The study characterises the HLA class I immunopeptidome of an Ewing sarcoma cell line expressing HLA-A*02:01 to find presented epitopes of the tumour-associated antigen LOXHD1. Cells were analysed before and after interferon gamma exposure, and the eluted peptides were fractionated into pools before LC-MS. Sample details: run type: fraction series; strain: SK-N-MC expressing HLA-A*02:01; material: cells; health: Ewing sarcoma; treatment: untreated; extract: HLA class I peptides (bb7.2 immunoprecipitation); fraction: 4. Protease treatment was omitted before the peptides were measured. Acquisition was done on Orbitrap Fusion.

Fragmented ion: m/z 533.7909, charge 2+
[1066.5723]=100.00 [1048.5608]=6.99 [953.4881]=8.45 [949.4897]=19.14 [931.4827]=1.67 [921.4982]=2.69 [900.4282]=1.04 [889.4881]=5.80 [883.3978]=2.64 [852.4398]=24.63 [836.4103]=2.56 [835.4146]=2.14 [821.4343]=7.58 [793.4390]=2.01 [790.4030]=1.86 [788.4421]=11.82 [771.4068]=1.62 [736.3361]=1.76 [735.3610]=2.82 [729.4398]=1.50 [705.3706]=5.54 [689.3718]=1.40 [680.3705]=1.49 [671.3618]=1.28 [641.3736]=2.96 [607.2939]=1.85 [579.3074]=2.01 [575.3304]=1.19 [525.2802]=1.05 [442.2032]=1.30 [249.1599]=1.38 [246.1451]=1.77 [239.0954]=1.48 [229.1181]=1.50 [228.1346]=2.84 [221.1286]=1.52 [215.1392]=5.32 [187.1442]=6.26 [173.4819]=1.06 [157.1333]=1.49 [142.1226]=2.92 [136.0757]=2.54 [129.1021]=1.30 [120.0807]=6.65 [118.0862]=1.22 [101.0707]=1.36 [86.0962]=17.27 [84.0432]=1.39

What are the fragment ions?
- y1, 118.0862
- y2, 246.1451
- y6, 705.3706
- y7, 852.4398
- y8, 953.4881
- b2, 215.1392
- b5, 575.3304
- b7, 821.4343
- b8, 949.4897
- y2-18, 228.1346
- y2-17, 229.1181
- y6-64, 641.3736
- y7-64, 788.4421
- y7-17, 835.4146
- y8-64, 889.4881
- b8-18, 931.4827
- a2, 187.1442
- a7, 793.4390
- a8, 921.4982
- parent-17(2+), 525.2802
- parent, 1066.5723
- Q-17 immonium, 84.0432
- L/I immonium, 86.0962
- Q immonium, 101.0707
- F immonium, 120.0807

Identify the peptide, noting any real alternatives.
{"ITFGRM(ox)VQV": "almost certain, 99%"}

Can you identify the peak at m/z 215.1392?
That peak, m/z 215.1392, is b2: the first 2 residues (IT), charge 1+.